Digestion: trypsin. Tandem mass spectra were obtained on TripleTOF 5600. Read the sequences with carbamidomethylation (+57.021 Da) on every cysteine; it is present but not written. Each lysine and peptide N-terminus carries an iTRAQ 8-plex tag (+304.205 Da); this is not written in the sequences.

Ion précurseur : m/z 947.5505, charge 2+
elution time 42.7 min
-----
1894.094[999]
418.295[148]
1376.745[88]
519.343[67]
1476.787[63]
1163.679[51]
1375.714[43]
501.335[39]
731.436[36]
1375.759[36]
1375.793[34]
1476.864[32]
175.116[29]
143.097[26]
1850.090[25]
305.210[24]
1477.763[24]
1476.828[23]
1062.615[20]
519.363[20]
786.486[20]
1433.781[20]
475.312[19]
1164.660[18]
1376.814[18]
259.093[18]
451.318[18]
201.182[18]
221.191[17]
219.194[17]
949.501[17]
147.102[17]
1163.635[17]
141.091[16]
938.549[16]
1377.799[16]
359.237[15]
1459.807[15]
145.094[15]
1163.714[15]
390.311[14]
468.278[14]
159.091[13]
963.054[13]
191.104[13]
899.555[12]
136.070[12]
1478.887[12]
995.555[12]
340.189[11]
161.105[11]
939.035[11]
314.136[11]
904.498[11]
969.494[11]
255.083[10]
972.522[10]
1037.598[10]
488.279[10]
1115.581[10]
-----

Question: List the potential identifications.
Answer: LTPDTYIGAAVELAR (confident, 99%)

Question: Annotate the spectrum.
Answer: 175.116 y1; 359.237 y3; 488.279 y4; 1163.635 y11; 1375.714 y13; 1476.787 y14; 418.295 b1; 519.343 b2; 731.436 b4; 501.335 b2-H2O; 939.035 precursor-NH3++; 314.136 internal TPD; 305.210 whole tag